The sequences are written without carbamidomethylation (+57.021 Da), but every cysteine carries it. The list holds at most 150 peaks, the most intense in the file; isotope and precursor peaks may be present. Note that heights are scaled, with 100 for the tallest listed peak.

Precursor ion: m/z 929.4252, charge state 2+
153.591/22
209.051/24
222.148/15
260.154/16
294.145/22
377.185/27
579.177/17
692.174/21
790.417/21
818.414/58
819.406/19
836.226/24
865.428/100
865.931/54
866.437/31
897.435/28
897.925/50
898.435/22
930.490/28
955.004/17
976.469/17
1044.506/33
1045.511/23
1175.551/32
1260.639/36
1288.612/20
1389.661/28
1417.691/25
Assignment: LREQGYAPEMIEM[+15.9949]M[+15.9949]K [85%]
Modifications: oxidation on M13 and oxidation on M14; Elemental formula: C78H128N20O26S3; Calculated monoisotopic mass: 1856.8471 Da; Error: -6.0 ppm; Bond coverage: 6 of 14; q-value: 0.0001; Precursor neutral mass: 1856.836 Da; Residues the ladder does not order: L1-A7, P8-E9, M14-K15
Fragment matches:
294.145: y2
377.185: y3-CH4SO
790.417: a7
818.414: b7
1044.506: b9
1045.511: b9 13C
1175.551: b10
1260.639: a11
1288.612: b11
1417.691: b12

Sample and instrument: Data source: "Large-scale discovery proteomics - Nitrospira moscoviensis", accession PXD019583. The biological material was derived from Nitrospira moscoviensis. Sample details: run type: fraction series; strain: M-1; genome: NZ_CP011801.1; material: cells; medium: NOB mineral salts medium with nitrite; setting: membrane bioreactor, steady state; extract: soluble protein fraction, high pH reversed-phase fractionated; fraction: high pH fraction 4. The proteins were cleaved with trypsin. The data come from Q Exactive.